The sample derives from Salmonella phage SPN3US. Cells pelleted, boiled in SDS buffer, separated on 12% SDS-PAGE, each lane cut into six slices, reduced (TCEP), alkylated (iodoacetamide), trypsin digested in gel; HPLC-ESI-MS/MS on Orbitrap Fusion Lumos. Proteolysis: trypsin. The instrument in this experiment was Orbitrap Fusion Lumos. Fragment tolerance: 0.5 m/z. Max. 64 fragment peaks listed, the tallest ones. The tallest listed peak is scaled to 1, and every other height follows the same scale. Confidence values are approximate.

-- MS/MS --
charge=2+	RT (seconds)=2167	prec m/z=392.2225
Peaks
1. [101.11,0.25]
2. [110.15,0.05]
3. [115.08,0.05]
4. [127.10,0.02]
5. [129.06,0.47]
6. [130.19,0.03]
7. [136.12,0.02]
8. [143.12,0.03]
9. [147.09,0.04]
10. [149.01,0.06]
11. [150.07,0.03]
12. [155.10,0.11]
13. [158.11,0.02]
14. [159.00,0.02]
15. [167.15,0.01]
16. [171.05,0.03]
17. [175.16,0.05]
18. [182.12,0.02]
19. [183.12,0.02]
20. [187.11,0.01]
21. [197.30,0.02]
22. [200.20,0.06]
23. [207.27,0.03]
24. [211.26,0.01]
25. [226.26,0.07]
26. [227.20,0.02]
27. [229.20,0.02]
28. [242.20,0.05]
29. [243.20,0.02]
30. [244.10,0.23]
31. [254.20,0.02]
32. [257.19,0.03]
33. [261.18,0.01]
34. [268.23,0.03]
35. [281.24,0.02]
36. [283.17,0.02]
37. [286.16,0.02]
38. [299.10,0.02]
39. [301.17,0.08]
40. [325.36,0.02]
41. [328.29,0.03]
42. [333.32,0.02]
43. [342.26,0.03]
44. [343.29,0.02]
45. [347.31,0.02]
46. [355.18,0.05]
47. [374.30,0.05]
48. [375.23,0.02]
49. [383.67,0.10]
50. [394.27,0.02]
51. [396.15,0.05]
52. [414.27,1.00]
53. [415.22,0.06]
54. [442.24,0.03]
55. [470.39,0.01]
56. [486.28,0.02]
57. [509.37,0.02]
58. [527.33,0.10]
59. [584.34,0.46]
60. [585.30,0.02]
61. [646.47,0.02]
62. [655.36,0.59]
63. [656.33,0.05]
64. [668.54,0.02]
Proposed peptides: {"QAVAVAN[-17.0265]K": 0.75, "another sequence or form": 0.25}
What each peak is:
a1	101.11
y1-18	129.06
y1	147.09
b2-18	182.12
b2	200.20
y2	244.10
b3-18	281.24
b3	299.10
y4	414.27
y4 13C	415.22
y6	584.34
y6 13C	585.30
y7	655.36
y7 13C	656.33